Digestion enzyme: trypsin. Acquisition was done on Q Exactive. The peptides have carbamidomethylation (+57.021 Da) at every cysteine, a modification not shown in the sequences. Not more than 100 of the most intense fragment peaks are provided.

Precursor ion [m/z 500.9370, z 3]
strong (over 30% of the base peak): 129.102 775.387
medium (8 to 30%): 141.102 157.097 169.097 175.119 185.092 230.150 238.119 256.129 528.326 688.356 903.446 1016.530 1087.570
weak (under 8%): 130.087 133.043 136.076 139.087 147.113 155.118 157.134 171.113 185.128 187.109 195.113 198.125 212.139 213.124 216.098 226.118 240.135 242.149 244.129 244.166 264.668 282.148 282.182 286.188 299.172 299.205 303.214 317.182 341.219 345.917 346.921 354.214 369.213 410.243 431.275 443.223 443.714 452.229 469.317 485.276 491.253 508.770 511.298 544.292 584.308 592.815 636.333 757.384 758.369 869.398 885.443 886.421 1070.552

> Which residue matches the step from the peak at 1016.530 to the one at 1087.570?
The difference is 71.040, which corresponds to alanine (A), residue mass 71.037.

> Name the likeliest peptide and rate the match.
TKSPALQSCPQKR (confidence 0.98)

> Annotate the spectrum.
y1+ 175.119, y2+ 303.214, y3+ 431.275, y4+ 528.326, y4++ 264.668, y5+ 688.356, y6+ 775.387, y7+ 903.446, y7++ 452.229, y8+ 1016.530, y8++ 508.770, y9+ 1087.570, y9++ 544.292, y10++ 592.815, y11++ 636.333, b2+ 230.150, b3+ 317.182, b5+ 485.276, y2-NH3+ 286.188, y4-NH3+ 511.298, y6-H2O+ 757.384, y6-NH3+ 758.369, y7-H2O+ 885.443, y7-NH3+ 886.421, y7-H2O++ 443.223, y7-NH3++ 443.714, y9-NH3+ 1070.552, y10-NH3++ 584.308, b2-H2O+ 212.139, b2-NH3+ 213.124, b3-H2O+ 299.172, PA-CO internal 141.102, SP-CO internal 157.097, AL-CO internal 157.134, PA internal 169.097, SP internal 185.092, AL internal 185.128, PQ-CO internal 198.125, QS internal 216.098, PQ internal 226.118, SPA-H2O internal 238.119, LQ internal 242.149, SPA internal 256.129, PAL internal 282.182, PQK internal 354.214, SPAL internal 369.213, PALQ internal 410.243, imm C(cam) 133.043

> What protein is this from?
Small ribosomal subunit protein uS12 (rpsL, Q73NV5), residues 19 to 31.

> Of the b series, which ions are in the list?
b2, b3 and b5.